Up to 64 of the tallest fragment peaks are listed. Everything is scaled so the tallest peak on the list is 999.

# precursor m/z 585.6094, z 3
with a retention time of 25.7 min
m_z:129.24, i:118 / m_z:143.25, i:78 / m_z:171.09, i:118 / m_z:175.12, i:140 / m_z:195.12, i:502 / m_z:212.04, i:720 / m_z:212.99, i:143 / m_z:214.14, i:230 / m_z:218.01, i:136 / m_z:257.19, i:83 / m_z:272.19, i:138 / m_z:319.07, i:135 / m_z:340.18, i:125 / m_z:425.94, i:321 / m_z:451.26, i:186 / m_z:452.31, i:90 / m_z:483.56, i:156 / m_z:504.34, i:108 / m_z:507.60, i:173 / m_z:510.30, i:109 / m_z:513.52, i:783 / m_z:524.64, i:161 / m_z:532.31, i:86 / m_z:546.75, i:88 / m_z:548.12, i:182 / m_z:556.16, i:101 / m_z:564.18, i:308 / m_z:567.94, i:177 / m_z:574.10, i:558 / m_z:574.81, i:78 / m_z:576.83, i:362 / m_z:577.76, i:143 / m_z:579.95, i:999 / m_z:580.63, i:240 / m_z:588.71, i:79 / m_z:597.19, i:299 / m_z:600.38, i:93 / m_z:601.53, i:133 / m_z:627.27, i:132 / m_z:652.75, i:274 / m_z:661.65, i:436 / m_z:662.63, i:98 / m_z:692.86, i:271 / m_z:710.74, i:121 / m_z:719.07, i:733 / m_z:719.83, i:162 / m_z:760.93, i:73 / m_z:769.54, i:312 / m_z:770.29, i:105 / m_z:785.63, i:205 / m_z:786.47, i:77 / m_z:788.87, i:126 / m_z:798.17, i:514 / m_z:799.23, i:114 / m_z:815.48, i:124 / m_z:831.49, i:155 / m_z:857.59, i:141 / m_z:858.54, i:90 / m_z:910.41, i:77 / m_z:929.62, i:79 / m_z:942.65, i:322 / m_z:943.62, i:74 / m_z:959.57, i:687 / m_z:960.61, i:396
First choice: C(cam)GTDENLDRKDLYR
How sure: very strong
Not ruled out: none
Modifications: carbamidomethylation on C1
Chemical formula: C71H115N23O27S
Calculated mass: 1753.8053 Da
Mass error: +0.6 ppm
Bonds covered: 9 of 13
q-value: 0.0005
Residues the ladder does not order: N6-L7, R9-D11, L12-Y13
Assignments: 175.12 is y1; 218.01 is b2; 319.07 is b3; 425.94 is y6²⁺; 451.26 is y3; 483.56 is y7²⁺; 513.52 is y12³⁺; 579.95 is p-H2O³⁺; 597.19 is y9²⁺; 661.65 is y10²⁺; 719.07 is y11²⁺; 769.54 is y12²⁺; 798.17 is y13²⁺

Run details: Sample source (organism): Methylorubrum extorquens PA1. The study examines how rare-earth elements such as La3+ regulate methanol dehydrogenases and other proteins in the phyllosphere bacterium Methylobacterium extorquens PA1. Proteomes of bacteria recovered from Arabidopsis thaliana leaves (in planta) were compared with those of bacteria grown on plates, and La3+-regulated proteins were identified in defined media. Sample conditions: strain: PA1; material: bacterial cells. The digest was prepared with trypsin. Run on Orbitrap Fusion, fragmented with HCD. MS2 resolution: low (0.5 m/z tolerance).